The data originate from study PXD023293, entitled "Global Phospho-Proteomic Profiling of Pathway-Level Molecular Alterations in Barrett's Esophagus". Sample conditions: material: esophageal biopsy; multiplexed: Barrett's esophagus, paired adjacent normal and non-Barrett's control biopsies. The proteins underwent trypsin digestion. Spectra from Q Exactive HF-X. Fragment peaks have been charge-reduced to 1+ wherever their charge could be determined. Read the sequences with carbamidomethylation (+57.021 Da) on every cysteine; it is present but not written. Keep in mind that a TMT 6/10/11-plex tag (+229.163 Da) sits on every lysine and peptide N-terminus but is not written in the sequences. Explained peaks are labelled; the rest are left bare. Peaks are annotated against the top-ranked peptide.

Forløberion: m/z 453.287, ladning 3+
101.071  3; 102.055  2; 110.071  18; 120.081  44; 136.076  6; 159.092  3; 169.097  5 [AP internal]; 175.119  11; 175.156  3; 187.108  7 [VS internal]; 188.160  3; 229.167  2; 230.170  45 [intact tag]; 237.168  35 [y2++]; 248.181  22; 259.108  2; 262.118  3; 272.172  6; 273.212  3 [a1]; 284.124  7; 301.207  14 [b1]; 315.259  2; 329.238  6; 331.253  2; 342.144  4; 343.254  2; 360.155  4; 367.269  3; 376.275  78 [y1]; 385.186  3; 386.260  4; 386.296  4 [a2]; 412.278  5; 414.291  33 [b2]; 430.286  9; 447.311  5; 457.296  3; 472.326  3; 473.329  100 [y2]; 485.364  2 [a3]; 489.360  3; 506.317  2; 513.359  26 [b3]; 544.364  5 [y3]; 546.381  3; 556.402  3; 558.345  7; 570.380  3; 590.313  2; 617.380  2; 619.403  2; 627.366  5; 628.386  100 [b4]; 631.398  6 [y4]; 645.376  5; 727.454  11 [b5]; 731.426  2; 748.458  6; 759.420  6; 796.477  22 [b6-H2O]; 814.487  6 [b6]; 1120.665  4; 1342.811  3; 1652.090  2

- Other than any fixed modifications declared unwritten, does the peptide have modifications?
  No modification to report.

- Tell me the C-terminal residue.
  Lysine, symbol K.

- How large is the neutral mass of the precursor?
  M = (m/z − 1.00728) × 3 = 1356.839 Da.

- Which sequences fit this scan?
  ALVDVSAPK
Reliability: almost certain, 99%

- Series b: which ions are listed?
  b1, b2, b3, b4, b5 and b6.

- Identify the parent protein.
  Protein AHNAK2 (AHNAK2, Q8IVF2), residues 1019 to 1027.

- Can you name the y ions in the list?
  y1, y2, y3 and y4.